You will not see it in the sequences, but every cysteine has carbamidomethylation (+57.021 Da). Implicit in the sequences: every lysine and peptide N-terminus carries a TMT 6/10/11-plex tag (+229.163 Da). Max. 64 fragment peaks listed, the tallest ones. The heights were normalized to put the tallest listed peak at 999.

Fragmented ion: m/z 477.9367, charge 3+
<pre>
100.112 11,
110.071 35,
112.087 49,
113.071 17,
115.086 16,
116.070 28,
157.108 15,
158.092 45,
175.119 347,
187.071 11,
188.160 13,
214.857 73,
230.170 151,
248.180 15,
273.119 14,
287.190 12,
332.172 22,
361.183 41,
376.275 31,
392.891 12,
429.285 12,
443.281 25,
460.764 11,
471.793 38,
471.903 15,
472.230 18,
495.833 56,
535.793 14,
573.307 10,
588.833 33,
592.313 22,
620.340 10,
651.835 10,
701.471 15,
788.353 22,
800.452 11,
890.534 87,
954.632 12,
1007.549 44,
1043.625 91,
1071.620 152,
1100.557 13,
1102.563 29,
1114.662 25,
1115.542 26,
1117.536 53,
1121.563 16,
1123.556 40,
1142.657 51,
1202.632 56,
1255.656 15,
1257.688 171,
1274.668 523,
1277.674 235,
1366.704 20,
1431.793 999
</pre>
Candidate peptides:
1. GKGPSGEADR (99%)
PTMs: only the fixed ones
Formula: C54[13C]8H104N16[15N]2O20
Calculated mass: 1430.7883 Da
Error: -0.0 ppm
Matched intensity: 58%
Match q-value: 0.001
Observed mass: 1430.788 Da
Order not fixed by the main ion series: P4-S5
Peak labels: {"112.087": "imm R-17", "157.108": "y1-18", "158.092": "y1-17", "175.119": "y1", "230.170": "whole tag", "273.119": "y2-17", "287.190": "b1", "361.183": "y3", "443.281": "b5(2+)", "471.793": "b6(2+)", "573.307": "y9(2+)", "620.340": "b9-18(2+)", "701.471": "b3", "788.353": "y8", "1043.625": "a7", "1071.620": "b7", "1114.662": "a8", "1142.657": "b8", "1257.688": "b9", "1431.793": "parent"}

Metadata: Species sampled: Homo sapiens. Experimental condition: material: esophageal biopsy; multiplexed: Barrett's esophagus, paired adjacent normal and non-Barrett's control biopsies. Digestion: trypsin. Measured on Q Exactive HF-X. The software merged each recognised isotope cluster into one peak at charge 1.